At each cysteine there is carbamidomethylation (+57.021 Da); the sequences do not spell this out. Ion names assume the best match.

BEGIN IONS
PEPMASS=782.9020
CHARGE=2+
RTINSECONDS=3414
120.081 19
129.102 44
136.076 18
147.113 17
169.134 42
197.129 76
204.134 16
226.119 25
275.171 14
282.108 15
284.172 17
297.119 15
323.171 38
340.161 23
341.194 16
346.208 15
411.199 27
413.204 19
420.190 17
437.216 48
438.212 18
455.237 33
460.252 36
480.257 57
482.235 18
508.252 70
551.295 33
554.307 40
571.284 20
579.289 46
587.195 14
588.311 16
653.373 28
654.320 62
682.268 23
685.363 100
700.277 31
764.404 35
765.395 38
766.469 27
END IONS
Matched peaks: {"147.113": "y1 +K", "284.172": "y2 +H", "341.194": "y3 +G", "455.237": "y4 +N", "554.307": "y5 +V", "653.373": "y6 +V", "197.129": "b2 +[Delta:H(2)C(2)]-IG", "413.204": "b4 +TD", "700.277": "b7 +GDD", "129.102": "y1-18", "438.212": "y4-17", "682.268": "b7-18", "169.134": "a2"}
Rank 1: [Delta:H(2)C(2)]-IGTDGDDVLVVNGHK
Confidence: 0.85
Also possible: none
Mods: an acetaldehyde adduct on the N-terminus
Calculated mass: 1563.7893 Da
Precursor error: +0.1 ppm
Explained intensity: 32%
Cleavages seen: 9 of 14
Species: Treponema denticola
Measured neutral mass: 1563.789 Da

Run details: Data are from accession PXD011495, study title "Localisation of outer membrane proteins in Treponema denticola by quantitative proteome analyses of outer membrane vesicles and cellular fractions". The analysed material came from Treponema denticola ATCC 35405. SDS-PAGE for 6 min, in-gel trypsin digestion, Orbitrap (Q Exactive) LC-MS/MS, label-free quantification with MaxQuant. The sample: strain: ATCC 35405. Digestion was done with trypsin. Setup: Q Exactive, HCD.